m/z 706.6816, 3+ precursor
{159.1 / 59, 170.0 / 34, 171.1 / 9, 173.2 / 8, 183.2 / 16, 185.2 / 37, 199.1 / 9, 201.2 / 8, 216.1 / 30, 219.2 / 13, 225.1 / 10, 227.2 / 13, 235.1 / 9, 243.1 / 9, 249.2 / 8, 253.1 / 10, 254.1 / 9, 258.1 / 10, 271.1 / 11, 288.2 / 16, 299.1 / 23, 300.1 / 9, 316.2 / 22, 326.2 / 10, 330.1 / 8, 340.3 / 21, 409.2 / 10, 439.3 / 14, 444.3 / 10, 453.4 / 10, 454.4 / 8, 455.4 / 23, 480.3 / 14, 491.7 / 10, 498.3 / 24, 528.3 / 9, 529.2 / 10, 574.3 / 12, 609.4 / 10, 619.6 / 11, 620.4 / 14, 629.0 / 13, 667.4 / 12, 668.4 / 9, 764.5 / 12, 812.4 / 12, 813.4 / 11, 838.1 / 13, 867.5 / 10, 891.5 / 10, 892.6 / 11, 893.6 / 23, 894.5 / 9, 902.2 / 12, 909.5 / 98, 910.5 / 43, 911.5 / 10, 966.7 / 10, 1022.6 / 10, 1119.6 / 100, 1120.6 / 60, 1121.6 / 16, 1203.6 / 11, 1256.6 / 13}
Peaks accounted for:
y(1)	185.2
y(2)	300.1
y(3)²⁺	201.2
y(4)	498.3
y(6)	668.4
y(8)	812.4
y(9)	909.5
y(9)²⁺	455.4
y(10)	1022.6
y(11)	1119.6
y(12)	1256.6
y(12)²⁺	629.0
y(15)²⁺	764.5
y(16)²⁺	838.1
y(17)²⁺	902.2
y(18)²⁺	966.7
b(2)	316.2
b(3)	444.3
b(4)-NH3	574.3
a(2)	288.2
immonium W	159.1
y(9) iso1	910.5
y(11) iso1	1120.6
Leading candidate: WEQFAAEHPLPGSGLPTDR(+10)
Probability correct: 99%
Not ruled out: none close
Modified residues: a heavy SILAC label on R19 | Chemical formula: C89[13C]6H138N22[15N]4O29 | Calculated mass: 2117.0206 Da | Mass error: +1.1 ppm | Matched intensity: 55% | Bond coverage: 14 of 18 | Protein: Serine/threonine-protein kinase D2 (PRKD2, Q9BZL6) | Protein's organism: Homo sapiens | Neutral mass: 2117.023 Da

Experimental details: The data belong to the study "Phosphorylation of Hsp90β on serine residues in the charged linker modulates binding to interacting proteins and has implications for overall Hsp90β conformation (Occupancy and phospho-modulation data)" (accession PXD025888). The sample was taken from Homo sapiens. Acquisition was done on Orbitrap Fusion. MS2 resolution: low (0.5 m/z tolerance).